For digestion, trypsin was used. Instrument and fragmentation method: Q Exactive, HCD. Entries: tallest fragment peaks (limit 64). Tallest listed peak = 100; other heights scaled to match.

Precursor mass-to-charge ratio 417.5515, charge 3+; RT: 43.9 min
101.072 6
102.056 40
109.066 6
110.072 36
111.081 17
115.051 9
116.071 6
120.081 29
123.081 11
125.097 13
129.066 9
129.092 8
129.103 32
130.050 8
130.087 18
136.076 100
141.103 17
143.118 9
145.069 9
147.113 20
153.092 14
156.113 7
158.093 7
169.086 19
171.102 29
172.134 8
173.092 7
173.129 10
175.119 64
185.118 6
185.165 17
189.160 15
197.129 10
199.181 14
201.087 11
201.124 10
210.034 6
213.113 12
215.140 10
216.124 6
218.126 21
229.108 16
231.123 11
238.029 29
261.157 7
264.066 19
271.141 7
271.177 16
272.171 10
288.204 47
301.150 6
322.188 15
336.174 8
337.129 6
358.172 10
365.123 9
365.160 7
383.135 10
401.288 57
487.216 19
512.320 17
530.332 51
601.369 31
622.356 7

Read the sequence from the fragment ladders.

Neutral precursor mass: 1249.633 Da, from m/z 417.5515 at charge 3+.

y ions, from the C-terminus, starting at water plus a proton (19.018):
y1 175.119: +156.101 = R
y2 288.204: +113.085 = L/I
y3 401.288: +113.084 = L/I
y4 530.332: +129.044 = E
y5 601.369: +71.037 = A
Gap from the last y ion to MH+: 649.27 = a stretch that the mass alone does not identify

b ladder, starting at 1.007 for a proton, read from the N-terminus:
b ion 358.172: +357.165 = a stretch that the mass alone does not identify
b ion 487.216: +129.044 = E

The complement of y 601.369 lies 163.06 from b 487.216: Y

Partial sequence: <gap 357.165>EYAELLR. Mass does not tell L from I, so L stands for either.

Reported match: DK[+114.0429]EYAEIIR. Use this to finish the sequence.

The gap of 357.165 is DK[+114.0429], calculated 357.165.
Calculated mass 1249.630 Da; observed 1249.633 Da.

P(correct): 0.99
Fragment assignments: 175.119 is y(1) | 288.204 is y(2) | 401.288 is y(3) | 530.332 is y(4) | 601.369 is y(5) | 358.172 is b(2) | 487.216 is b(3) | 158.093 is y(1)-NH3 | 271.177 is y(2)-NH3 | 512.320 is y(4)-H2O | 102.056 is imm. E | 136.076 is imm. Y